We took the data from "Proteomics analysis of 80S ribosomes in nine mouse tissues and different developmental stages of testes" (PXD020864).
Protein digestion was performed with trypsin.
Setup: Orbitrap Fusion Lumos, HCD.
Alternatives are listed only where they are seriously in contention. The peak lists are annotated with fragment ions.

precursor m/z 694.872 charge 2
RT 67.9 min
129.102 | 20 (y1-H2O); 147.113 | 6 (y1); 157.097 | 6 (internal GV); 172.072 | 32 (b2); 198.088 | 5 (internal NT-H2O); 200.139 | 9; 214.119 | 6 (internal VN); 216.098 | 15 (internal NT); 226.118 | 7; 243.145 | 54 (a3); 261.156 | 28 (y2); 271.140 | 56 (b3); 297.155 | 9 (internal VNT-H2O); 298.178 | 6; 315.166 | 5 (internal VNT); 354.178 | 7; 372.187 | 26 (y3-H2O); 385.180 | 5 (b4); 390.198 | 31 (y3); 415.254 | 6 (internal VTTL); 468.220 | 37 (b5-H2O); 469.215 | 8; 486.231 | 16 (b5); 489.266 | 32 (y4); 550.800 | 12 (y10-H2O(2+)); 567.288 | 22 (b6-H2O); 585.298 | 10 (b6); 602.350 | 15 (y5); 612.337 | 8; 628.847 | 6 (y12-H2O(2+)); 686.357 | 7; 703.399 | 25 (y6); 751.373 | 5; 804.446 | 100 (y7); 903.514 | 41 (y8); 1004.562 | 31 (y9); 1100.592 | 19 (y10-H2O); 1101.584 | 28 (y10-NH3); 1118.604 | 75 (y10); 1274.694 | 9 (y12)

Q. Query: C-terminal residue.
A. Lysine (K).

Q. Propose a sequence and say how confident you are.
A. [Carbamyl]-AGVNTVTTLVENK (strong)

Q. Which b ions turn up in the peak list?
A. b2, b3, b4, b5 and b6.

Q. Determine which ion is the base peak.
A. The peak at m/z 804.446 comes from y7, that is, the last 7 residues (TTLVENK), charge 1+.